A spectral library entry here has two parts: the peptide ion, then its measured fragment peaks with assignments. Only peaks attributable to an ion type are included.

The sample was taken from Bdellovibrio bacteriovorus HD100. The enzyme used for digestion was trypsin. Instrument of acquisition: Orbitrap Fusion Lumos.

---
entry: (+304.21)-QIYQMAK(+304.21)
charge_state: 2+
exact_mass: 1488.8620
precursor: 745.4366
mz: [292.129,305.213,405.278,433.272,433.309,451.320,518.364,522.356,546.356,653.396,681.427,709.419,736.928,763.443,764.431,781.455,809.485,837.477,944.518,968.519,1039.552,1057.595]
y: [5,28,14,100,6,51,13,42,60,52,11,47,10,6,13,33,9,67,47,46,28,34]
assignment: ["internal YQ","whole tag","a1","b1","y1-H2O","y1","a2","y2","b2","y3","a3","b3","p-NH3 2+","y4-H2O","y4-NH3","y4","a4","b4","y5","b5","b6","y6"]
Probability correct: 0.99

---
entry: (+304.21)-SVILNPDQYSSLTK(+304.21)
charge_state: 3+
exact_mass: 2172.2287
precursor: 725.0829
mz: [212.103,213.087,228.134,244.093,292.130,305.214,327.128,341.145,392.246,451.320,455.187,463.321,491.315,552.367,576.405,604.398,665.451,717.482,752.483,803.532,814.497,821.506,831.526,839.515,984.573,1002.577,1043.605,1113.616,1130.630,1171.662]
y: [2,12,5,2,2,9,3,47,9,39,4,4,30,64,6,56,18,52,23,10,2,4,100,26,3,10,14,2,2,3]
assignment: ["internal NP","internal PD","internal LN","internal DQ","internal QY","whole tag","internal NPD","internal PDQ","b1","y1","internal NPDQ","a2","b2","y2","a3","b3","y3","b4","y4","a5","b5-NH3","y5-H2O","b5","y5","y6-H2O","y6","b7","y7-NH3","y7","b8"]
Probability correct: 0.99

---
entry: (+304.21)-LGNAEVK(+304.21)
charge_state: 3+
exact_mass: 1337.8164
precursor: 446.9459
mz: [201.087,305.214,390.304,418.298,451.319,475.319,550.387,561.367,589.362,632.405,660.399,661.413,679.429,761.447,772.415,789.441]
y: [4,17,6,32,100,27,49,8,85,10,36,8,7,7,6,26]
assignment: ["internal AE","whole tag","a1","b1","y1","b2","y2","a3","b3","a4","b4","y3-H2O","y3","a5","b5-NH3","b5"]
Probability correct: 0.99